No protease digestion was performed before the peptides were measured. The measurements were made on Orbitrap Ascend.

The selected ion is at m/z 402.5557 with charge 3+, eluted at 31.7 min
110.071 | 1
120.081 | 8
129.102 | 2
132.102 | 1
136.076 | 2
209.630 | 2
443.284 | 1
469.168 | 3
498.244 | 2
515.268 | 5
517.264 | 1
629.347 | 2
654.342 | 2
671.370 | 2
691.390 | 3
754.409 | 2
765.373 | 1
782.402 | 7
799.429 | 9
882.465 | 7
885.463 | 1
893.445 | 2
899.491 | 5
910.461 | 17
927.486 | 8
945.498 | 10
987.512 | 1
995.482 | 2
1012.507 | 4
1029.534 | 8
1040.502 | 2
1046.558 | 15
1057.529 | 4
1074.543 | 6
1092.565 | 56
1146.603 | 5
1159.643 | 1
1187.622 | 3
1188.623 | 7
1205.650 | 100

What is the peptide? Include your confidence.
RRSDRQQFL
Posterior probability: 0.99

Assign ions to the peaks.
- immonium F, 120.081
- y1, 132.102
- b4-NH3, 498.244
- b4, 515.268
- b5-NH3, 654.342
- b5, 671.370
- y5, 691.390
- b6-NH3, 782.402
- b6, 799.429
- y7, 893.445
- a7, 899.491
- b7-NH3, 910.461
- b7, 927.486
- b8-NH3, 1057.529
- precursor, 1205.650

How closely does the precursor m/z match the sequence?
m/z calculated: 402.5548. Resulting error: +2.3 ppm.